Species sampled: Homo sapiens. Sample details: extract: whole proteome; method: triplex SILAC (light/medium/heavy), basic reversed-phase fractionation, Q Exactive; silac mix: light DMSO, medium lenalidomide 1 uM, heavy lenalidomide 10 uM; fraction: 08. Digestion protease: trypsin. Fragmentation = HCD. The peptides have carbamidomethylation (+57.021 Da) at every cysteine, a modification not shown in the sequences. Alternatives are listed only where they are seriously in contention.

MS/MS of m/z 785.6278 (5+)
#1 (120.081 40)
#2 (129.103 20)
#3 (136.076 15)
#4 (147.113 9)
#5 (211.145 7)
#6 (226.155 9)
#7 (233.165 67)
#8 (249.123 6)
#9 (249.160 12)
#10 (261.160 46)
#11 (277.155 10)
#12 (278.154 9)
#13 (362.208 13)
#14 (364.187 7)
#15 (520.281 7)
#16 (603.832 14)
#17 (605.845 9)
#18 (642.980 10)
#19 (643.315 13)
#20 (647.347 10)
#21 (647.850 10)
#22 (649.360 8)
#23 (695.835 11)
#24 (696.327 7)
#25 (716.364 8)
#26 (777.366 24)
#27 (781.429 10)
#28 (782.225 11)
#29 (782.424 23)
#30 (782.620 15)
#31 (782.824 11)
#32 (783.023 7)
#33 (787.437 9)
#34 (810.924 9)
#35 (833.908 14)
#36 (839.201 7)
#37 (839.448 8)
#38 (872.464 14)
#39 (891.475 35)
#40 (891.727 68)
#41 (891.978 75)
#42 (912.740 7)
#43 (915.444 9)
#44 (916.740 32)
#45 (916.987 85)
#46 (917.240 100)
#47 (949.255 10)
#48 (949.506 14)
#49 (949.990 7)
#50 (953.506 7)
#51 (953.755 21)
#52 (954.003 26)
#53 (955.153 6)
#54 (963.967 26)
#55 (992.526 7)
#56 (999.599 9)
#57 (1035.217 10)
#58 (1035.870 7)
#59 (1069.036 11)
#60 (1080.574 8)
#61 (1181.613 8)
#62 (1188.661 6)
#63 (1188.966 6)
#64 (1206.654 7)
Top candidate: IFTPLLHQIELEKPKPIPYIYGSRGPTEADELMK
Probability correct: 90%
Mods: none; Calculated monoisotopic mass: 3923.0907 Da; Precursor error: +3.0 ppm; Protein: Glucose-6-phosphate 1-dehydrogenase (G6PD, P11413); Residues: 464-497; Organism: Homo sapiens; Neutral mass: 3923.103 Da
Labelled peaks: y1 (147.113); y2 (278.154); y4 (520.281); y13++ (695.835); y14++ (777.366); y15++ (833.908); y16++ (915.444); y17++ (963.967); y17+++ (642.980); y19++ (1069.036); y21++ (1181.613); y28+++ (1080.574); b2 (261.160); b3 (362.208); b17++ (999.599); y1-H2O (129.103); a2 (233.165); p-NH3^5 (782.225); immonium F (120.081); immonium Y (136.076); y17+++ isotope (643.315); p-NH3^5 isotope (782.424); p-NH3^5 2nd isotope (782.620); p-NH3^5 3rd isotope (782.824)